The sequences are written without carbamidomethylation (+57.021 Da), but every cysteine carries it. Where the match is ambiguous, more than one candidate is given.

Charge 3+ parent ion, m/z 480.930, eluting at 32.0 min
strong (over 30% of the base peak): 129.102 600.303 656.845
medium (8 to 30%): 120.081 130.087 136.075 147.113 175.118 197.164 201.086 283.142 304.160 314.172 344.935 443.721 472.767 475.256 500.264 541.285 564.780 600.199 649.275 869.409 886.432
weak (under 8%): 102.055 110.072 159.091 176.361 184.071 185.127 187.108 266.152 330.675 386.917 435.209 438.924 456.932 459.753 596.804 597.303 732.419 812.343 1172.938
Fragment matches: [(175.118, "y1"), (266.152, "y4++"), (330.675, "y5++"), (886.432, "y7"), (443.721, "y7++"), (500.264, "y8++"), (564.780, "y9++"), (600.303, "y10++"), (656.845, "y11++"), (869.409, "y7-NH3"), (435.209, "y7-NH3++"), (475.256, "precursor-NH3+++"), (185.127, "IA internal"), (201.086, "AE internal"), (314.172, "IAE internal"), (102.055, "E immonium")]
Candidates, best first:
* KIAELPEEERAR (99%)
Modified residues: none | Theoretical neutral mass: 1439.7732 Da | Share of listed intensity explained: 50% | Bond coverage: 8 of 11 | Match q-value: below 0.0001 | From protein: Propionyl-CoA carboxylase (BATR1942_07155, A0ABM5LWY5) | Protein positions: 437-448 | Neutral mass: 1439.768 Da

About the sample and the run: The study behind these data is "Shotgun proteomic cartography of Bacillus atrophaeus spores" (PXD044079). organism=Bacillus atrophaeus ATCC 9372. Cleaved with trypsin. The experiment used Q Exactive HF as its mass spectrometer.